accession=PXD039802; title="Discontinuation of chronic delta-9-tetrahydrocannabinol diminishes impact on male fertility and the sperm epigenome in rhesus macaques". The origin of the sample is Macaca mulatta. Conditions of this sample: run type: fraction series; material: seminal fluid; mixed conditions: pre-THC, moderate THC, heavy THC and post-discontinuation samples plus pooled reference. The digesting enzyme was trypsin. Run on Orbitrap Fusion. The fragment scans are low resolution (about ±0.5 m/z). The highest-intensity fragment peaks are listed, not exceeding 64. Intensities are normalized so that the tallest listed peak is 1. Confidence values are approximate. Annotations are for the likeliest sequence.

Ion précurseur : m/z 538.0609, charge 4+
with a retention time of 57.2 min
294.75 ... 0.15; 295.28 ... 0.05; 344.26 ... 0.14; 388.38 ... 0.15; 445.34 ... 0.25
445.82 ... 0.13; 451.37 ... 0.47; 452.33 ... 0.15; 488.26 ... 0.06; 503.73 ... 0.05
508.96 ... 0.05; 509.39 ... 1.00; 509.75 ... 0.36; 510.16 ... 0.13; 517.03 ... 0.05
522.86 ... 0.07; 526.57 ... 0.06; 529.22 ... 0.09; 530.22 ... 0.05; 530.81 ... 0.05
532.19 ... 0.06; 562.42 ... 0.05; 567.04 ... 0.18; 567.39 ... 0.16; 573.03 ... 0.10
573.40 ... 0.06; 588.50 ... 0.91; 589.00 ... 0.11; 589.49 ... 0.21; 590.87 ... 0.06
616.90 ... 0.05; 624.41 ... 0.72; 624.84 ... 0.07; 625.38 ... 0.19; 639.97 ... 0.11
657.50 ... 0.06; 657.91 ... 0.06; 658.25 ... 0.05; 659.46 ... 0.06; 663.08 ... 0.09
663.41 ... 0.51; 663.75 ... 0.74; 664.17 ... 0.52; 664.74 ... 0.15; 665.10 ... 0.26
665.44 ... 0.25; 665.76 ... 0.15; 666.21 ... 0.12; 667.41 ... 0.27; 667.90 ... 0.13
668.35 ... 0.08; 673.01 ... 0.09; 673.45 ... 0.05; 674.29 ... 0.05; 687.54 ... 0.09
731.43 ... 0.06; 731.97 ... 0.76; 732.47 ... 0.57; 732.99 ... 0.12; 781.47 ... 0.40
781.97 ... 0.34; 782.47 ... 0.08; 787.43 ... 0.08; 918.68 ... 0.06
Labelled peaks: 451.37 y1 +K(tmtpro), 588.50 y2 +H, 294.75 y2^2, 687.54 y3 +V, 344.26 y3^2, 509.75 y7^3, 509.39 b2 +(tmtpro)-FG, 624.41 b3 +D, 787.43 b4 +Y, 667.41 b6^2 +NK(tmtpro), 731.97 b7^2 +E, 781.47 b8^2 +V, 673.01 y6-18^2, 567.04 y9^3 or b9^3
Top hit: (tmtpro)-FGDYNK(tmtpro)EVHK(tmtpro) (prob. 98%)
Residues whose order the peaks leave open: F1-G2, N5-K6